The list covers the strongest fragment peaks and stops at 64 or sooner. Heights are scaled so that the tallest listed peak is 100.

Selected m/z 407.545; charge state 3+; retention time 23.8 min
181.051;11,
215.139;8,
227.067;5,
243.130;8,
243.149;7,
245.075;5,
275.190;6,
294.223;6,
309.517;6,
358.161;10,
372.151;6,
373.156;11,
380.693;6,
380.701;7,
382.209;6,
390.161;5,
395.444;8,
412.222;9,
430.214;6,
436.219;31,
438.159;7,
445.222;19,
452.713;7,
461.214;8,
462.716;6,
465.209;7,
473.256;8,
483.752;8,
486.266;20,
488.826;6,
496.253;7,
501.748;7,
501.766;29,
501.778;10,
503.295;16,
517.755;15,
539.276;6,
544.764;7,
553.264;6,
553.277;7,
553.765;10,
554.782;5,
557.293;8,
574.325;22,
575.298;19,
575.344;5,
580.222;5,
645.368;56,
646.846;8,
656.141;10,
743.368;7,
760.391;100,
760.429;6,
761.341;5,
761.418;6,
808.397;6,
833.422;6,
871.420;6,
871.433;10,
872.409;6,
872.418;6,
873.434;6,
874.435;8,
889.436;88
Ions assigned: 503.295 is y4, 574.325 is y5 +A, 645.368 is y6 +A, 760.391 is y7 +D, 380.701 is y7++, 889.436 is y8 +E, 445.222 is y8++, 501.766 is y9++ +L, 575.298 is y10++ +F, 486.266 is y4-NH3, 743.368 is y7-NH3, 871.433 is y8-H2O, 872.409 is y8-NH3, 436.219 is y8-H2O++, 227.067 is internal ED-H2O, 245.075 is internal ED, 358.161 is internal LED, 372.151 is internal DAAN
Assignment: AFLEDAANNKK
Reliability: 0.99
Calculated monoisotopic mass: 1219.6197 Da
Cleavages seen: 7 of 10
From protein: Phosphoserine phosphatase (NEF87_004048, A0ABY6HWM6)
Residues: 391-401
Protein's organism: Candidatus Lokiarchaeum
Neutral mass: 1219.613 Da
Order not fixed by the main ion series: N8-K11

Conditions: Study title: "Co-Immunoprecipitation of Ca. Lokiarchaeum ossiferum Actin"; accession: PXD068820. Origin (species): Candidatus Lokiarchaeum ossiferum. The sample: material: formaldehyde-crosslinked cell lysate; treatment: IgG beads (control); extract: immunoprecipitation, on-bead digest. The proteins were cleaved with trypsin. The mass spectrometer was timsTOF HT.